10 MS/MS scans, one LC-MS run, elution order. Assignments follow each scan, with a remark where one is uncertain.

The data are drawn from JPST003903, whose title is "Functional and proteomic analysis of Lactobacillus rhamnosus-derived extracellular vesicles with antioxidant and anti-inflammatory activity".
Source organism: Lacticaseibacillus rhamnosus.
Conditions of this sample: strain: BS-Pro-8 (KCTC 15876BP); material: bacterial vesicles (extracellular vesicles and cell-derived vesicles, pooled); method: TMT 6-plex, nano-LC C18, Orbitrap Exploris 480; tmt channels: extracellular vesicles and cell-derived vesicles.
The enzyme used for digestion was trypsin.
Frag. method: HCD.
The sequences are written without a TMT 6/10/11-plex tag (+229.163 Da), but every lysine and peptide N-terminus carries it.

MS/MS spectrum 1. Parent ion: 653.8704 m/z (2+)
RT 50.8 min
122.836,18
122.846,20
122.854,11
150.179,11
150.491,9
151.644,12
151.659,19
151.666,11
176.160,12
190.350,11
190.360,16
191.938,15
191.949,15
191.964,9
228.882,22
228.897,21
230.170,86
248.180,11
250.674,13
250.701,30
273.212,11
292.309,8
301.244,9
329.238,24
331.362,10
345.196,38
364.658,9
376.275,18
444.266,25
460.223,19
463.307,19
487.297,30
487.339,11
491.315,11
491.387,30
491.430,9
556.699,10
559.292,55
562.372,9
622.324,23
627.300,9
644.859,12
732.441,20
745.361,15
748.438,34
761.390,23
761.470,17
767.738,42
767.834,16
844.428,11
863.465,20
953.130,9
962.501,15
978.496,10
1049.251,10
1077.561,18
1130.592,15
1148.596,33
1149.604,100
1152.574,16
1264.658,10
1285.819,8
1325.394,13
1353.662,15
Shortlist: {"VDDGEVSK": "99%"}
Modified residues: only the fixed ones
Mass error: +6.2 ppm
Share of listed intensity explained: 28%
Protein's organism: Lacticaseibacillus rhamnosus
Annotated peaks:
mz,ion
230.170,tag ion
559.292,b3
748.438,y5
444.266,b2
329.238,b1
863.465,y6
463.307,y2
376.275,y1
745.361,b5
644.859,parent-H2O^2+
844.428,b6
978.496,y7
562.372,y3
301.244,a1

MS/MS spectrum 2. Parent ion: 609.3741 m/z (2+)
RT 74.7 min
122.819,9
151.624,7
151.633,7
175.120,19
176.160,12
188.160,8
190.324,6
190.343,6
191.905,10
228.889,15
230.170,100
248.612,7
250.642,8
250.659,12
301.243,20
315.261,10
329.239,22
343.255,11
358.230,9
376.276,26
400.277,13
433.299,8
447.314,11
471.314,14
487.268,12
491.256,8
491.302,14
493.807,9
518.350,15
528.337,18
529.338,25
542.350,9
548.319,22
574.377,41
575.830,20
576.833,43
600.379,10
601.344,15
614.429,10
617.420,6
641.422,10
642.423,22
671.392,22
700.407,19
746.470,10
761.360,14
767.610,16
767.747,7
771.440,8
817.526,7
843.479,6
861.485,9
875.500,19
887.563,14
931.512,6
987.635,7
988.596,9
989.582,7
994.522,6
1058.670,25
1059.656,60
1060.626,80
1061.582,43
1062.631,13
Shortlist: {"LEEVAAK": "90%"}
Modified residues: only the fixed ones
Mass error: -7.9 ppm
Share of listed intensity explained: 24%
Annotated peaks:
mz,ion
230.170,tag ion
376.276,y1
875.500,y6
700.407,b4
601.344,b3
518.350,y3
447.314,y2
343.255,b1
600.379,parent-H2O^2+
315.261,a1
746.470,y5
771.440,b5
617.420,y4
Further peaks fit a co-eluting peptide: QIAEPYIR, charge 2, m/z 609.85; its peaks: y1 175.120, b2 471.314, b3 542.350, y4 548.319, b4 671.392, y7 861.485, b6 931.512

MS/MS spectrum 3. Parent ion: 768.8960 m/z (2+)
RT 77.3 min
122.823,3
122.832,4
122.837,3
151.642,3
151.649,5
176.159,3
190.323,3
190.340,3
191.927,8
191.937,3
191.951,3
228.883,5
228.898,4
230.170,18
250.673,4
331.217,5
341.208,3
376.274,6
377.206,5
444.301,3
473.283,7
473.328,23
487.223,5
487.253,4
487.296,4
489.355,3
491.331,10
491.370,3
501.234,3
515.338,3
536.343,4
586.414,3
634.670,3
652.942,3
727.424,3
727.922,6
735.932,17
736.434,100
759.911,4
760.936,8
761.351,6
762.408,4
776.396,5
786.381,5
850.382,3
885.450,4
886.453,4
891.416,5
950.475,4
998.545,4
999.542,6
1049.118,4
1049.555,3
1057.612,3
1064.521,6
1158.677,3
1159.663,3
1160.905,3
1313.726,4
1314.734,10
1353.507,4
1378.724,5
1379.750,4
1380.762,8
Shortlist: {"TIAMDSTDGLQR": "90%"}
Modified residues: only the fixed ones
Mass error: -2.7 ppm
Share of listed intensity explained: 12%
Protein's organism: Lacticaseibacillus rhamnosus
Annotated peaks:
mz,ion
230.170,tag ion
473.283,y4
1064.521,b8
891.416,y8
776.396,y7
331.217,b1
444.301,b2
515.338,b3

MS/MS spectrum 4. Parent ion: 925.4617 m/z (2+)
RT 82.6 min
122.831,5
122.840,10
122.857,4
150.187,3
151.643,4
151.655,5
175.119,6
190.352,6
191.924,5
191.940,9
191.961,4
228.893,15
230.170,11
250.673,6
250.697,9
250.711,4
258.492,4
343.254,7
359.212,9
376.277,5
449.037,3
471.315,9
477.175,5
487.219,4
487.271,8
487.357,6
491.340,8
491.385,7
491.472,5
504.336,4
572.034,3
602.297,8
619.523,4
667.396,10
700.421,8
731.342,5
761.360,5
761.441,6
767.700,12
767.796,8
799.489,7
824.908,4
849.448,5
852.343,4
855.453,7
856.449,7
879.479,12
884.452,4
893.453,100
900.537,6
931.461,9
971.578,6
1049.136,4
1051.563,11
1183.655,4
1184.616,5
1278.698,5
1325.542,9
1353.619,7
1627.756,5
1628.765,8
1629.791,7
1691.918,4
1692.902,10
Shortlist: {"EAGDELSPGVNMM[Oxidation]VR": "45%", "EAGDELSPGVNM[Oxidation]MVR": "45%"}
Protein's organism: Lacticaseibacillus rhamnosus
Annotated peaks (first sequence):
mz,ion
893.453,parent-CH4SO^2+
230.170,tag ion
359.212,b1
931.461,b7
487.271,b3
602.297,b4
856.449,y8-CH4SO isotope
855.453,y8-CH4SO
175.119,y1
731.342,b5
1184.616,b10

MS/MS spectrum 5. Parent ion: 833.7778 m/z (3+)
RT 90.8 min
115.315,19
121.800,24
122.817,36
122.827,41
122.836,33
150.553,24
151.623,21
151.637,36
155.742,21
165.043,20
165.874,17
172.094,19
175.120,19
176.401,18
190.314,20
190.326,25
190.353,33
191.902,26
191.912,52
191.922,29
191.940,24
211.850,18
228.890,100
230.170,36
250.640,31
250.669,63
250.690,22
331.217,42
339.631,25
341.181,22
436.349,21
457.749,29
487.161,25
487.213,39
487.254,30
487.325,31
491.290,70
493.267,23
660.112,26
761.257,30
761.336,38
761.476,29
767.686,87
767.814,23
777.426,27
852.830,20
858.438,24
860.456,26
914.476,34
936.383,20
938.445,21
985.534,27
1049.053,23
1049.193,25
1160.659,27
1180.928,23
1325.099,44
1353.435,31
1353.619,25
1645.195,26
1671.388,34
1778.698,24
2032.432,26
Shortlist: {"TPVMM[Oxidation]APTAAQGLAHSQGEK": "30%", "TPVM[Oxidation]MAPTAAQGLAHSQGEK": "30%"}
Annotated peaks (first sequence):
mz,ion
331.217,b1
230.170,tag ion
914.476,y6
457.749,y6^2+
777.426,y5
985.534,y7
858.438,b6-H2O
493.267,y7^2+

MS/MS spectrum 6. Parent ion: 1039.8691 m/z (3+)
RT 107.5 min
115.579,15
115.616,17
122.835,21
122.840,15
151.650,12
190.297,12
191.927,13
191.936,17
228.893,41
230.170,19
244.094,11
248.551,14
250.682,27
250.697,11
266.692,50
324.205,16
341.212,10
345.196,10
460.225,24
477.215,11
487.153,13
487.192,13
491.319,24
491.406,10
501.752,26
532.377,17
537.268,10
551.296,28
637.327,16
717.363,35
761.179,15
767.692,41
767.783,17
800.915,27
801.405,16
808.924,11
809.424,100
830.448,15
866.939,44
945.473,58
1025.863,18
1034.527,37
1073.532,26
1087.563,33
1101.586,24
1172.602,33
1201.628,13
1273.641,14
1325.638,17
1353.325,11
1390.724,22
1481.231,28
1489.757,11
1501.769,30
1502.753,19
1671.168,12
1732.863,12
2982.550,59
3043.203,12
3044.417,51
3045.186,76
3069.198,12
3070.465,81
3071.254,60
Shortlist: {"DDSGILDGAVTLNQVTSTPQNDDKR": "90%"}
Modified residues: only the fixed ones
Mass error: -4.4 ppm
Share of listed intensity explained: 33%
Protein's organism: Lacticaseibacillus rhamnosus
Annotated peaks:
mz,ion
809.424,y12^2+
945.473,b7
266.692,y2^2+
717.363,b5
1172.602,b10
551.296,y7^2+
800.915,y12-NH3^2+
1073.532,b9
1101.586,y7
460.225,b2
1390.724,y10
230.170,tag ion
532.377,y2
324.205,y3^2+
830.448,b6
1273.641,b11
244.094,int DGA
345.196,b1

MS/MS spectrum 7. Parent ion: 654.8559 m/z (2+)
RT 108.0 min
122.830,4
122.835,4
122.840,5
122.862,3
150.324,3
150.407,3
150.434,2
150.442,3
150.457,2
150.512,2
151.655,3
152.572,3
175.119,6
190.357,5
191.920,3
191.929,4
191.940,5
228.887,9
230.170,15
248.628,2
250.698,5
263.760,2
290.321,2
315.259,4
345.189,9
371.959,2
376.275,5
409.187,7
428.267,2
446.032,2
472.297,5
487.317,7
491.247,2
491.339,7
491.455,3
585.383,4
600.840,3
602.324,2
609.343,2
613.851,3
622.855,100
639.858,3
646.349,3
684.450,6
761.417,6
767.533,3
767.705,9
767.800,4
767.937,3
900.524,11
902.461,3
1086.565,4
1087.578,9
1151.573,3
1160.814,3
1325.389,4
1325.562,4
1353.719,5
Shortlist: {"IELVTDSM[Oxidation]R": "90%"}
Modified residues: oxidation on M8
Mass error: +1.1 ppm
Share of listed intensity explained: 50%
Annotated peaks:
mz,ion
622.855,parent-CH4SO^2+
230.170,tag ion
900.524,b6
345.189,y3-CH4SO
409.187,y3
175.119,y1
684.450,b4
472.297,b2
585.383,b3
315.259,a1
902.461,y8-CH4SO
646.349,parent-NH3^2+

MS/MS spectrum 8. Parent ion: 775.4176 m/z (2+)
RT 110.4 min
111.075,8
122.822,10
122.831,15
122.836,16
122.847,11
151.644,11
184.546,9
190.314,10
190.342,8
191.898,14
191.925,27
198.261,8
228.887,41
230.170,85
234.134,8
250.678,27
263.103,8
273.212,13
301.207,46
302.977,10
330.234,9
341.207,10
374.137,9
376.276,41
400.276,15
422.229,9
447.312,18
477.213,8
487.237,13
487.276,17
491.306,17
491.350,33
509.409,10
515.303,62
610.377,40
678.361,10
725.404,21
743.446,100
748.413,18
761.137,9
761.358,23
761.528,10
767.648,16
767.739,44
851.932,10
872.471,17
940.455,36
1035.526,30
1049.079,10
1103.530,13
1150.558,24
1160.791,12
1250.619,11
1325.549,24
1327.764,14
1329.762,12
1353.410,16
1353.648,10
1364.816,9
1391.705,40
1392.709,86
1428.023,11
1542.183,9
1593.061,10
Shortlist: {"AVDYFDYAK": "99%"}
Modified residues: only the fixed ones
Mass error: -1.5 ppm
Share of listed intensity explained: 35%
Annotated peaks:
mz,ion
230.170,tag ion
515.303,b3
301.207,b1
376.276,y1
610.377,y3
940.455,b6
1035.526,y6
1150.558,y7
725.404,y4
447.312,y2
872.471,y5
400.276,b2
1103.530,b7
273.212,a1
678.361,b4

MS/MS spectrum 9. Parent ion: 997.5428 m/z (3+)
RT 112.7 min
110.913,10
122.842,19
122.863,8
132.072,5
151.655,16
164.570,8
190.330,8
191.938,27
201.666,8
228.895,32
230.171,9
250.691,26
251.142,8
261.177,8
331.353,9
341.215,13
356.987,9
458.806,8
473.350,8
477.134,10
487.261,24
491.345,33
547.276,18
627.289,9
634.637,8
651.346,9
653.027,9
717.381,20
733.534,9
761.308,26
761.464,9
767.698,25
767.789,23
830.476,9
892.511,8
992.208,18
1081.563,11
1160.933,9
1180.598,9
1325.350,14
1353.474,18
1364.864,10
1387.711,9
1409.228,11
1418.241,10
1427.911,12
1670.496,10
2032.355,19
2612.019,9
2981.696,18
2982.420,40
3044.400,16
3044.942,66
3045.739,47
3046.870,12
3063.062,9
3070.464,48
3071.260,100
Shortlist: {"MADVALNENISNDENADLVKK": "90%"}
Modified residues: only the fixed ones
Mass error: +2.2 ppm
Share of listed intensity explained: 7%
Protein's organism: Lacticaseibacillus rhamnosus
Annotated peaks:
mz,ion
717.381,b5
547.276,b3
1387.711,b11
733.534,y2
230.171,tag ion
473.350,y4^2+

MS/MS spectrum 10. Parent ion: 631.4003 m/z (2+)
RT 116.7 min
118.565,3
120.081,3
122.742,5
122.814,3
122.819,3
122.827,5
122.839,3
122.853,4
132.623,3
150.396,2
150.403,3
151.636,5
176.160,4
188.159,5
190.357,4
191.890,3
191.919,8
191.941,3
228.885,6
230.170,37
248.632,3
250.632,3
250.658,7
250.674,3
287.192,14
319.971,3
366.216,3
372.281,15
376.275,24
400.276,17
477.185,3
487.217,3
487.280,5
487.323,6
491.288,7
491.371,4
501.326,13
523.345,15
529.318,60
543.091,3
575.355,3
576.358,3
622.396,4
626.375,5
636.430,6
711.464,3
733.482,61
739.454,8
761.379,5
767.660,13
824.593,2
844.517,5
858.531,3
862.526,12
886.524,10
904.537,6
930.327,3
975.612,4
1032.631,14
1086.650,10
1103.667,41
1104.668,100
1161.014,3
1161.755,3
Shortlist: {"GLEPLFK": "99%"}
Modified residues: only the fixed ones
Mass error: +1.0 ppm
Share of listed intensity explained: 49%
Annotated peaks:
mz,ion
733.482,y4
529.318,b3
230.170,tag ion
376.275,y1
400.276,b2
372.281,a2
523.345,y2
287.192,b1
501.326,a3
862.526,y5
886.524,b6
739.454,b5
636.430,y3
844.517,y5-H2O
626.375,b4
622.396,parent-H2O^2+
975.612,y6
711.464,a5
858.531,a6
120.081,F immonium